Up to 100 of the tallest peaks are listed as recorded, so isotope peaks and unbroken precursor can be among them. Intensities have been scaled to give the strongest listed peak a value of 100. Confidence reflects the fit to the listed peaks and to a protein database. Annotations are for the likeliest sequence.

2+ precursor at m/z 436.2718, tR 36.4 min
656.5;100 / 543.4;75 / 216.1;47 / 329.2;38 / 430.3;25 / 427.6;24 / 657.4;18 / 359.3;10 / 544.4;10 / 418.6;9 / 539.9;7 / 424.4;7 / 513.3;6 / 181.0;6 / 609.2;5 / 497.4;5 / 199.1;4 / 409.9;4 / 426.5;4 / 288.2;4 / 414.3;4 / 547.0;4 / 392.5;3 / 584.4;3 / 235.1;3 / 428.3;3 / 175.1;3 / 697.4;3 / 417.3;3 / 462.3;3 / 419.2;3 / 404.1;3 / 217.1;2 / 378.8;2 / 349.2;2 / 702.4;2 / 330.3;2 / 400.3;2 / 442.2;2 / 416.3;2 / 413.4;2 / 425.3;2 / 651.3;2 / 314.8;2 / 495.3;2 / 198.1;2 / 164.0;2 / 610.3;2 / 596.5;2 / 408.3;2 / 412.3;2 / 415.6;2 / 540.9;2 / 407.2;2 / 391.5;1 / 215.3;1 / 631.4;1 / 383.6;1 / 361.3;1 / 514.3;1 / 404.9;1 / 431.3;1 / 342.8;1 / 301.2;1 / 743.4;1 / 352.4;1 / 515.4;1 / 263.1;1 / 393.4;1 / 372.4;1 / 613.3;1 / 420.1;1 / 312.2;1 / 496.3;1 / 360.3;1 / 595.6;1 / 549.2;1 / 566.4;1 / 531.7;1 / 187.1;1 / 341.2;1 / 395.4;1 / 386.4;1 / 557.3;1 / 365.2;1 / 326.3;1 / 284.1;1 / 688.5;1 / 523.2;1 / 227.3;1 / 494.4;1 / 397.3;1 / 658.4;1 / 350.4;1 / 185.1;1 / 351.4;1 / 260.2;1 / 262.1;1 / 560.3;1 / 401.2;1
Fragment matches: 175.1 is y1 +R, 288.2 is y2 +L, 359.3 is y3 +A, 430.3 is y4 +A, 543.4 is y5 +I, 656.5 is y6 +I, 216.1 is b2 +SQ, 329.2 is b3 +I, 442.2 is b4 +I, 513.3 is b5 +A, 584.4 is b6 +A, 697.4 is b7 +L, 413.4 is y4-NH3, 199.1 is b2-NH3, 414.3 is a4, 360.3 is y3 M+1, 431.3 is y4 M+1, 514.3 is b5 M+1, 544.4 is y5 M+1, 657.4 is y6 M+1
Putative peptide: SQIIAALR (confidence 0.99)
PTMs: none; Calculated mass: 870.5287 Da; Mass error: +0.4 ppm; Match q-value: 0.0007; Measured neutral mass: 870.529 Da; Order not shown by the fragments: S1-Q2

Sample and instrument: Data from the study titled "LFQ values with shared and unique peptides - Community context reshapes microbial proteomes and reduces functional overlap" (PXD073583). Experimental condition: medium: YCFA medium. The enzyme used for digestion was trypsin. Fragmentation by CID. Fragments were measured at unit resolution, so match them within 0.5 m/z.